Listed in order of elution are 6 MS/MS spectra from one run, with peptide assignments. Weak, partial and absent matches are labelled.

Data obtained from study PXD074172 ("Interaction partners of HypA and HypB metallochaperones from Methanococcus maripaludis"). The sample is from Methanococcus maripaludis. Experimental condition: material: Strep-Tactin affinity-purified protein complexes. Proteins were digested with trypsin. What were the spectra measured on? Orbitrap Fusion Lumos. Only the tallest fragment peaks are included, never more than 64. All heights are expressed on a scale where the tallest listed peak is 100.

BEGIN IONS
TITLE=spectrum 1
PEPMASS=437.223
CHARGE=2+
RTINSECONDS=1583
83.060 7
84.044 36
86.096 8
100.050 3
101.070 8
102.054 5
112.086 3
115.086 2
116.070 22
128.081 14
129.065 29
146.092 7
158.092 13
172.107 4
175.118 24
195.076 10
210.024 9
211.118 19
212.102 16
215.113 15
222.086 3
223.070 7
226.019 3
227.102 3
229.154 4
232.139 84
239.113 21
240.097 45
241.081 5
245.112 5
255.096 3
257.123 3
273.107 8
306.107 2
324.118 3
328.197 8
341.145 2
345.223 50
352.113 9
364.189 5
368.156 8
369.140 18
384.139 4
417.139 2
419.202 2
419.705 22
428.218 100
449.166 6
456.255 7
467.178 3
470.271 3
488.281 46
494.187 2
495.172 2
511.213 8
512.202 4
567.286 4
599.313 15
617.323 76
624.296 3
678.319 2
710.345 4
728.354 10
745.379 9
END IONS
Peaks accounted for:
84.044,imm. E-H2O
86.096,imm. L/I
101.070,a1
102.054,imm. E
112.086,imm. R-NH3
158.092,y1-NH3
175.118,y1
215.113,y2-NH3
232.139,y2
239.113,b2-H2O
240.097,b2-NH3
245.112,internal EE(+14.02)-CO
255.096,internal EE(+14.02)-H2O
257.123,b2
273.107,internal EE(+14.02)
328.197,y3-NH3
345.223,y3
364.189,y6-H2O(2+)
368.156,b3-H2O
369.140,b3-NH3
428.218,parent-H2O(2+)
470.271,y4-H2O
488.281,y4
511.213,b4-H2O
512.202,b4-NH3
599.313,y5-H2O
617.323,y5
624.296,b5-H2O
728.354,y6-NH3
745.379,y6
First choice: QQEE(+14.02)LGR, probability 0.90
Residues whose order the peaks leave open: none

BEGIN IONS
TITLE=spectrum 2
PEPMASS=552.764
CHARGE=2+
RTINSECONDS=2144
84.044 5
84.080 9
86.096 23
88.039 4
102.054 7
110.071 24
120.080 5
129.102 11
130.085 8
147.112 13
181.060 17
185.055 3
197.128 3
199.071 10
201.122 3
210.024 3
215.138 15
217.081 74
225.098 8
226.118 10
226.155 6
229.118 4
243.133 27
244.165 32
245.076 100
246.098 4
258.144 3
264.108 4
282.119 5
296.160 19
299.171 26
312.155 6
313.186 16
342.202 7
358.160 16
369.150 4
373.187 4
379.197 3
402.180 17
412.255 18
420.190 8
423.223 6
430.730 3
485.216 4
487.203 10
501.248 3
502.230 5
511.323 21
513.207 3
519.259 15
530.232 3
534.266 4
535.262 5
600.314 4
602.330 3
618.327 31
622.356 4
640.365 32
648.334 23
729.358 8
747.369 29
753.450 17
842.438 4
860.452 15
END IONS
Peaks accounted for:
84.044,imm. E-H2O
84.080,imm. K-NH3
86.096,imm. L/I
88.039,a1
102.054,imm. E
129.102,y1-H2O
130.085,y1-NH3
147.112,y1
201.122,internal EV-CO
217.081,a2
229.118,internal EV
243.133,y2-NH3
245.076,b2
342.202,internal LEV
358.160,b3
402.180,y3-H2O
420.190,y3
430.730,y7(2+)
487.203,b4
501.248,y4-H2O
502.230,y4-NH3
519.259,y4
618.327,y5
729.358,y6-H2O
747.369,y6
842.438,y7-H2O
860.452,y7
First choice: DELEVVC(+57.02)P(+15.99)K, probability 0.70

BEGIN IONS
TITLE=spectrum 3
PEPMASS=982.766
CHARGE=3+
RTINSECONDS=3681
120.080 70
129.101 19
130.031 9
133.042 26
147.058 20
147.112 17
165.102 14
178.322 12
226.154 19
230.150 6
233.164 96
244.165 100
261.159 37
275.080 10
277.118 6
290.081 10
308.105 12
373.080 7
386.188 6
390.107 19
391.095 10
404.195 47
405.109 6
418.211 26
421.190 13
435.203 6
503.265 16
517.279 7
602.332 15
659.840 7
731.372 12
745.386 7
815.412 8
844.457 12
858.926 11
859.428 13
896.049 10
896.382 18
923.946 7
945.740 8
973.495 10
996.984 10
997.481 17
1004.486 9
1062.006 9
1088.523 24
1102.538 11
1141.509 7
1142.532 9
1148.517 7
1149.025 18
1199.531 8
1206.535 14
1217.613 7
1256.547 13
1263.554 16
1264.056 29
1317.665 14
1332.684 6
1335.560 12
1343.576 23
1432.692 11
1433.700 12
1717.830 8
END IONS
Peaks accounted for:
120.080,imm. F
129.101,y1-H2O
133.042,imm. C(cam)
147.112,y1
226.154,y2-H2O
230.150,internal TK
233.164,a2
244.165,y2
261.159,b2
275.080,internal C(+57.02)N
277.118,internal FE
308.105,internal FC(+57.02)
386.188,y3-H2O
390.107,internal C(+57.02)ND
404.195,y3
421.190,b3
503.265,y4
602.332,y5
731.372,y6
844.457,y7
859.428,y15(2+)
896.049,y22(3+)
896.382,y22(3+) iso1
923.946,y16(2+)
973.495,y8
997.481,y17(2+)
1088.523,y9
1149.025,y19(2+)
1206.535,y20(2+)
1263.554,y21(2+)
1264.056,y21(2+) iso1
1317.665,y11
1343.576,y22(2+)
1432.692,y12
1433.700,y12 iso1
1717.830,y15
First choice: IFC(+57.02)NDC(+57.02)E(+14.02)FEGDLDTKDELEVVC(+57.02)PK, probability 0.65; or IFC(+57.02)NDC(+57.02)EFE(+14.02)GDLDTKDELEVVC(+57.02)PK, probability 0.15; or IFC(+57.02)ND(+14.02)C(+57.02)EFEGDLDTKDELEVVC(+57.02)PK, probability 0.05
The site of the modification is ambiguous.

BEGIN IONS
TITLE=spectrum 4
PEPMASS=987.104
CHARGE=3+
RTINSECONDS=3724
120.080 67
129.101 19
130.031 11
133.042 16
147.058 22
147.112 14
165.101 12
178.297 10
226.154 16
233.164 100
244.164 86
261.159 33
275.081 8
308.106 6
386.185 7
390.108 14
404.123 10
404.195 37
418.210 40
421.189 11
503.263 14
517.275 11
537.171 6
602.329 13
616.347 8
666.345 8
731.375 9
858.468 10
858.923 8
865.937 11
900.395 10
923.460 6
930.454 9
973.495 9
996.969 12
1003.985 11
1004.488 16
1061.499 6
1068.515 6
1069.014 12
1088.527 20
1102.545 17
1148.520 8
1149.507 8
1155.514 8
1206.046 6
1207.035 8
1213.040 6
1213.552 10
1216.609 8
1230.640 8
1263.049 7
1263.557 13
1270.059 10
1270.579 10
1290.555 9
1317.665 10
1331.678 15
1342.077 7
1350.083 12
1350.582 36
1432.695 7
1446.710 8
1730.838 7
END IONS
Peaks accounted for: nothing assigned
First choice: no reliable match

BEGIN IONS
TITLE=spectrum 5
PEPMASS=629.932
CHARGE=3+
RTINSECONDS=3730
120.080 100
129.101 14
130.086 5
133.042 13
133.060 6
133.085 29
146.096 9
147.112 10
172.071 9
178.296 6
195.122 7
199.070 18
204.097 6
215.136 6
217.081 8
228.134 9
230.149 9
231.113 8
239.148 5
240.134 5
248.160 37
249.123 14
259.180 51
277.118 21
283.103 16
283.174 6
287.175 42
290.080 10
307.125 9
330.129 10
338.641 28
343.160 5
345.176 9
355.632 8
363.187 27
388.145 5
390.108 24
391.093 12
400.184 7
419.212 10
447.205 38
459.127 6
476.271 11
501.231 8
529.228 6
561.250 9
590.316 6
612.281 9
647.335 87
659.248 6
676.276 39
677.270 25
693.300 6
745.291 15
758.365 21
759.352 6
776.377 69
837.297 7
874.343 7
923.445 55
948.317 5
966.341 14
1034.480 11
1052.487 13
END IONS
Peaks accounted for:
120.080,imm. F
129.101,y1-H2O
130.086,y1-NH3
133.042,imm. C(cam)
147.112,y1
172.071,internal GN
199.070,internal DT-H2O
217.081,internal DT
228.134,internal NL
230.149,y2-H2O
248.160,y2
249.123,internal EF-CO
259.180,a2
277.118,internal EF
287.175,b2
290.080,internal C(+57.02)E
343.160,internal NLD
345.176,y3-H2O
363.187,y3
390.108,internal C(+57.02)ND
400.184,internal GNLD
419.212,a3
447.205,b3
476.271,y4
561.250,b4
590.316,y5
647.335,y6
659.248,b5-NH3
676.276,b5
758.365,y7-H2O
759.352,y7-NH3
776.377,y7
923.445,y8
948.317,b7-NH3
1034.480,y9-H2O
1052.487,y9
First choice: (+26.02)-IFC(+57.02)NDC(+57.02)EFEGNLDTK, probability 0.85
Residues whose order the peaks leave open: I1-F2

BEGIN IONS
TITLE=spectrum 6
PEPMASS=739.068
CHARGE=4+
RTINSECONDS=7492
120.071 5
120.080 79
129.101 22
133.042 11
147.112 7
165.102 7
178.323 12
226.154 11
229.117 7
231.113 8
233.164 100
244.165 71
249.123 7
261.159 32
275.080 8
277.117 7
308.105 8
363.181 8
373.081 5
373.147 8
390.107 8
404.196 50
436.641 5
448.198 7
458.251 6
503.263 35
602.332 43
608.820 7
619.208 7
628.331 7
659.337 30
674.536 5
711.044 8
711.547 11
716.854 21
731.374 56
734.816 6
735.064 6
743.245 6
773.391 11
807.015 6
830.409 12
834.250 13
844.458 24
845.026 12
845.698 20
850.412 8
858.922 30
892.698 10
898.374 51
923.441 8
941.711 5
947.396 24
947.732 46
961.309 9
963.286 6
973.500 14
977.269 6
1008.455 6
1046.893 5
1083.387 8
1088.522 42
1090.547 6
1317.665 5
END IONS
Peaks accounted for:
120.080,imm. F
129.101,y1-H2O
133.042,imm. C(cam)
147.112,y1
226.154,y2-H2O
229.117,internal LD
233.164,a2
244.165,y2
249.123,internal EF-CO
261.159,b2
275.080,internal C(+57.02)N
277.117,internal EF
308.105,internal FC(+57.02)
404.196,y3
503.263,y4
602.332,y5
608.820,y10(2+)
659.337,y11(2+)
716.854,y12(2+)
731.374,y6
734.816,parent-NH3(4+)
735.064,parent-NH3(4+) iso1
773.391,y13(2+)
807.015,y20(3+)
830.409,y14(2+)
844.458,y7
845.026,y21(3+)
850.412,y15-NH3(2+)
858.922,y15(2+)
898.374,y22(3+)
923.441,y16(2+)
947.396,y23(3+)
947.732,y23(3+) iso1
961.309,b7
973.500,y8
1046.893,b17-NH3(2+)
1088.522,y9
1317.665,y11
First choice: IFC(+57.02)NDC(+57.02)EFEGNLDTKDELEVVC(+57.02)PK + a sodium ion in place of a proton (+21.982 Da) (site open), probability 0.90